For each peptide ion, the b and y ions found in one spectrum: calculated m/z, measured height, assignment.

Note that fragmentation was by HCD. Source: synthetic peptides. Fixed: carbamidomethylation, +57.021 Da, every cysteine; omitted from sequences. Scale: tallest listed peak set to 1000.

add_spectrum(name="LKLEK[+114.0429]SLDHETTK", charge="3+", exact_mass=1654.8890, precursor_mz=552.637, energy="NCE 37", mass_to_charge=np.array([930.453, 615.310, 730.337, 349.208, 147.113, 242.186, 586.799, 248.160, 707.862, 478.251, 843.421, 308.158, 355.270, 651.320, 771.910, 1172.591, 1301.633, 365.672, 813.483, 465.730, 1041.594, 654.351, 484.313, 589.830, 422.214]), height=np.array([1000, 810, 620, 540, 520, 410, 410, 400, 390, 380, 330, 250, 240, 230, 220, 200, 90, 80, 80, 70, 70, 60, 50, 50, 30]), annotation=["y8", "y5", "y6", "y3", "y1", "b2", "y9^2", "y2", "y11^2", "y4", "y7", "y5^2", "b3", "y10^2", "y12^2", "y9", "y10", "y6^2", "b6", "y8^2", "b8", "b10^2", "b4", "b9^2", "y7^2"])

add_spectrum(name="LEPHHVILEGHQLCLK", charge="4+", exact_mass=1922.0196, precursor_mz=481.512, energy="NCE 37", mass_to_charge=np.array([147.113, 243.134, 661.370, 533.312, 420.228, 855.451, 260.197, 428.229, 1210.661, 549.292, 1097.577, 984.493, 399.718, 723.898, 605.834, 528.621, 798.429, 655.368, 1309.730, 276.157, 357.190, 713.373, 614.305]), height=np.array([1000, 720, 430, 410, 390, 310, 290, 280, 260, 250, 250, 240, 180, 180, 150, 120, 120, 110, 110, 100, 100, 100, 90]), annotation=["y1", "b2", "y5", "y4", "y3", "y7", "y2", "y7^2", "y10", "y9^2", "y9", "y8", "y6^2", "y12^2", "y10^2", "y13^3", "y6", "y11^2", "y11", "b7^3", "b6^2", "b6", "b5"])

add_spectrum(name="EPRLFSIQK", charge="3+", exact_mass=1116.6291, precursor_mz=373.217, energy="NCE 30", mass_to_charge=np.array([475.287, 275.171, 388.255, 147.113, 622.356, 238.147, 494.801, 138.089, 194.631]), height=np.array([1000, 561, 293, 244, 122, 49, 49, 24, 24]), annotation=["y4", "y2", "y3", "y1", "y5", "y4^2", "y8^2", "y2^2", "y3^2"])

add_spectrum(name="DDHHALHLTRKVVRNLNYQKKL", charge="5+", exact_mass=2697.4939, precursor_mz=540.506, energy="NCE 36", mass_to_charge=np.array([260.197, 132.102, 368.120, 576.216, 253.093, 505.179, 625.055, 674.036, 288.612, 413.683, 670.741, 728.391, 587.360, 388.292, 231.061, 689.300, 771.077, 345.154, 679.414, 708.436, 751.962, 732.115, 276.125, 340.211, 636.022, 1010.551, 399.535]), height=np.array([1000, 760, 650, 490, 470, 440, 300, 240, 190, 190, 190, 160, 150, 140, 120, 120, 120, 80, 70, 70, 70, 50, 40, 40, 40, 40, 30]), annotation=["y2", "y1", "b3", "b5", "b4^2", "b4", "y15^3", "b17^3", "b5^2", "b7^2", "y16^3", "b18^3", "y14^3", "y3", "b2", "b6", "b19^3", "b6^2", "y5", "y17^3", "y12^2", "y18^3", "b7^3", "y5^2", "b16^3", "b17^2", "b10^3"])

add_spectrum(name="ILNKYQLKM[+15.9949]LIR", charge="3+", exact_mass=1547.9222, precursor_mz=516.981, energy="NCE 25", mass_to_charge=np.array([661.884, 718.426, 227.175, 604.863, 540.815, 548.323, 175.119, 676.417, 338.712, 341.218, 395.254, 760.435, 873.519, 1080.623, 401.287, 789.502]), height=np.array([1000, 430, 150, 100, 90, 70, 30, 30, 20, 20, 20, 20, 20, 20, 10, 10]), annotation=["y10^2", "y11^2", "b2", "y9^2", "y8^2", "y4", "y1", "y5", "y5^2", "b3", "y6^2", "b6", "b7", "y8", "y3", "y6"])

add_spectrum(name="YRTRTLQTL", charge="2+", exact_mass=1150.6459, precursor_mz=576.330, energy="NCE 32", mass_to_charge=np.array([233.150, 832.489, 510.783, 460.259, 396.230, 132.102, 320.172, 339.688, 494.799, 791.452, 731.441, 289.164, 361.208, 421.219, 575.340, 678.368]), height=np.array([1000, 843, 571, 486, 414, 371, 257, 214, 214, 157, 129, 114, 100, 57, 57, 57]), annotation=["y2", "y7", "b8^2", "b7^2", "b6^2", "y1", "b2", "b5^2", "y8^2", "b6", "y6", "b4^2", "y3", "b3", "y5", "b5"])

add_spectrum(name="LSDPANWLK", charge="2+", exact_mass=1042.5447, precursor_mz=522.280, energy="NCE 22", mass_to_charge=np.array([728.409, 843.436, 201.123, 422.222, 316.150, 930.468, 364.708, 147.113, 631.356, 260.197, 560.319, 897.446, 446.276, 465.738, 413.203, 484.240, 784.362, 598.283]), height=np.array([1000, 790, 620, 430, 420, 420, 240, 80, 50, 40, 40, 40, 30, 30, 20, 20, 20, 10]), annotation=["y6", "y7", "b2", "y7^2", "b3", "y8", "y6^2", "y1", "y5", "y2", "y4", "b8", "y3", "y8^2", "b4", "b5", "b7", "b6"])

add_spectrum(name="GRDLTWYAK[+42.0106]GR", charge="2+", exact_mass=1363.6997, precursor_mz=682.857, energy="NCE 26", mass_to_charge=np.array([822.426, 1151.584, 1133.574, 1036.557, 329.157, 923.473, 636.346, 175.119, 232.140, 963.468, 214.130, 1190.595, 654.346, 892.431, 473.283, 729.368]), height=np.array([1000, 990, 940, 870, 790, 720, 650, 550, 510, 510, 430, 410, 400, 390, 360, 220]), annotation=["y6", "y9", "b9", "y8", "b3", "y7", "y5", "y1", "y2", "b8", "b2", "b10", "y10^2", "b7", "y4", "b6"])

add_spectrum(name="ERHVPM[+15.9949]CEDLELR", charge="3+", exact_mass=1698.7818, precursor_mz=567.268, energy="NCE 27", mass_to_charge=np.array([589.763, 522.278, 288.203, 645.357, 934.430, 383.687, 423.210, 530.330, 585.737, 706.800, 774.399, 310.169, 528.224, 175.119, 261.643, 286.151, 417.246, 463.702, 467.719, 639.297, 541.236, 642.279, 1081.465, 1178.518]), height=np.array([1000, 660, 170, 170, 149, 128, 106, 106, 85, 85, 85, 64, 64, 43, 43, 43, 43, 43, 43, 43, 21, 21, 21, 21]), annotation=["y9^2", "b4", "y2", "y5", "y7", "b6^2", "b3", "y4", "b9^2", "b11^2", "y6", "b5^2", "b8^2", "y1", "b4^2", "b2", "y3", "b7^2", "y7^2", "y10^2", "y8^2", "b10^2", "y8", "y9"])

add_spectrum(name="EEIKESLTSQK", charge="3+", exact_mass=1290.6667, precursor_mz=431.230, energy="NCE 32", mass_to_charge=np.array([463.251, 362.203, 147.113, 275.171, 460.756, 792.410, 663.367, 576.335, 232.129, 259.092, 517.298, 716.346, 629.314, 920.505]), height=np.array([1000, 510, 180, 140, 140, 140, 110, 100, 60, 50, 30, 30, 20, 20]), annotation=["y4", "y3", "y1", "y2", "y8^2", "y7", "y6", "y5", "y4^2", "b2", "y9^2", "b6", "b5", "y8"])